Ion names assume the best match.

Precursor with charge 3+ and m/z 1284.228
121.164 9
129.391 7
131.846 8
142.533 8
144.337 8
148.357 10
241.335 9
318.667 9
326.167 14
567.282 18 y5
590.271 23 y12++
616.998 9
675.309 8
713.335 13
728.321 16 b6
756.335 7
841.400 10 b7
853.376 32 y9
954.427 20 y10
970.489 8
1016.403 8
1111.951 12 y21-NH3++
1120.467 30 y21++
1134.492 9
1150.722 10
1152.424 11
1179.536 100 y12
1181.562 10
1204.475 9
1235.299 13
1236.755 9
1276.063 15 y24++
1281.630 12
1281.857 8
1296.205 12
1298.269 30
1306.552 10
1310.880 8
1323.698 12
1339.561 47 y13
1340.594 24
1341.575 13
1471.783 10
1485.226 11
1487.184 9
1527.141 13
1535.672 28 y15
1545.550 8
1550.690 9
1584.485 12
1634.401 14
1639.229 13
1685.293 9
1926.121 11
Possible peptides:
1. IEC[Carbamidomethyl]PEVLNC[Carbamidomethyl]ANPITPTGEC[Carbamidomethyl]C[Carbamidomethyl]PVC[Carbamidomethyl]PQTGGGDTSFGR 90%
Intensity explained: 44% | Backbone bonds with an ion: 10 of 34 | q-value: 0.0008 | Measured neutral mass: 3849.662 Da | Order not shown by the fragments: I1-V6, N8-N11, P12-T14, P15-C20, P21-V22, P24-Q25, G27-D30, T31-R35

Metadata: Protein digestion was performed with trypsin. Tandem mass spectra were obtained on LTQ Orbitrap Velos.